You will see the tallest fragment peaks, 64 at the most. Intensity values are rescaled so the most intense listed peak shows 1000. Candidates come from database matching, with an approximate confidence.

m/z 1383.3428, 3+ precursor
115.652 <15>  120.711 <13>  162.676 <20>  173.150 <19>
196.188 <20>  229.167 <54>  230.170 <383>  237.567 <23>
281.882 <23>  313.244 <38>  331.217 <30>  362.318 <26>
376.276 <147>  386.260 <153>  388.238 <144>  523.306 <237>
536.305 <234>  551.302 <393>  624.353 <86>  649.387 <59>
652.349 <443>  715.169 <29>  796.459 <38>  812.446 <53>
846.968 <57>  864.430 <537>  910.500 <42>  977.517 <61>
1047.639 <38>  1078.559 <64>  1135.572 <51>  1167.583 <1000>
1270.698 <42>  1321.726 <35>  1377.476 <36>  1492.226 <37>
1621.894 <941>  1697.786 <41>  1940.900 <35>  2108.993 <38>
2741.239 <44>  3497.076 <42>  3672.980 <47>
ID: (tmt)-TGYTPDITGTSC(cam)VDLNEC(cam)NQAPK(tmt)PC(cam)NFIC(cam)K(tmt)
Match probability: 99%
Modifications: a TMT 6/10/11-plex tag on the N-terminus, carbamidomethylation on C12, carbamidomethylation on C18, a TMT 6/10/11-plex tag on K23, carbamidomethylation on C25, carbamidomethylation on C29 and a TMT 6/10/11-plex tag on K30 | Precursor mass error: -0.6 ppm | Bonds covered: 17 of 29 | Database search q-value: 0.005 | Source protein: Fibrillin-1 (FBN1, P35555)
Peak identities:
cleaved tag: 230.170
b1: 331.217
y1: 376.276
b2: 388.238
a3: 523.306
y2: 536.305
b3: 551.302
a4: 624.353
y3: 649.387
b4: 652.349
y4: 796.459
y10^2+: 846.968
b6: 864.430
y5: 910.500
b7: 977.517
b8: 1078.559
b9: 1135.572
y7: 1167.583
y9: 1621.894
b14: 1697.786

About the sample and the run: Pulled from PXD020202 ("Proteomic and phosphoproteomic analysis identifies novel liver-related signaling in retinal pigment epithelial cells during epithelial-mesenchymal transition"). The sample was obtained from Homo sapiens. Recorded for this sample: strain: hiPSC-derived retinal pigment epithelium (from IMR-90 fibroblast iPSCs); material: cells. enzyme=trypsin. The instrument in this experiment was Q Exactive. Fragment peaks have been charge-reduced to 1+ wherever their charge could be determined.